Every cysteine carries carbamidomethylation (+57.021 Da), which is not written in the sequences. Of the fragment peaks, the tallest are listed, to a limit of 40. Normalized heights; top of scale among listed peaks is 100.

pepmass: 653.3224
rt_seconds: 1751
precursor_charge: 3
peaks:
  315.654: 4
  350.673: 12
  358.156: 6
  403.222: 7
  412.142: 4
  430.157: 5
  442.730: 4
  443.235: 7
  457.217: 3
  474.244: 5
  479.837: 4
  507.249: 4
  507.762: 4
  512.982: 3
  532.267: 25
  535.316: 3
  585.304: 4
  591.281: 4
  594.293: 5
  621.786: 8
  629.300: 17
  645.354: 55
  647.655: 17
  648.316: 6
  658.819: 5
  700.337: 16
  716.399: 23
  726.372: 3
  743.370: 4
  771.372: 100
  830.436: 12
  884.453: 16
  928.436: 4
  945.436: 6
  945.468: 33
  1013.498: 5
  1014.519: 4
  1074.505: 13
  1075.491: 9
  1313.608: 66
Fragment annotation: 771.372 b7 | 1313.608 b12 | 645.354 y5 | 945.468 y8 | 532.267 y4 | 716.399 y6 | 629.300 b5 | 647.655 precursor-NH3+++ | 700.337 b6 | 884.453 b8 | 1074.505 y9 | 830.436 y7 | 350.673 b6++ | 621.786 b11++ | 430.157 int. EDNA | 594.293 y10++ | 1013.498 b9 | 928.436 y8-NH3 | 442.730 b8++ | 507.249 b9++
Peptide candidates: {"RQTQDAALEDNALEIDR": 0.99}
Modifications: none
Formula: C79H132N26O32
Calculated mass: 1956.9501 Da
Share of listed intensity explained: 82%
Bond coverage: 9 of 16
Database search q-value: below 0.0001
Source protein: Intermediate filament-like cell shape determinant creS (creS, A0A0H3CD98)
Position in protein: 129-145
Taxon: Caulobacter vibrioides
Precursor neutral mass: 1956.945 Da
Residues the ladder does not order: R1-D5, E14-R17

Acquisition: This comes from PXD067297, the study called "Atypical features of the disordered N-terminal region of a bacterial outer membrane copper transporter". Biological source: Caulobacter vibrioides NA1000. Recorded for this sample: strain: NA1000; medium: PYE. The protease used was trypsin. The instrument used was timsTOF Pro.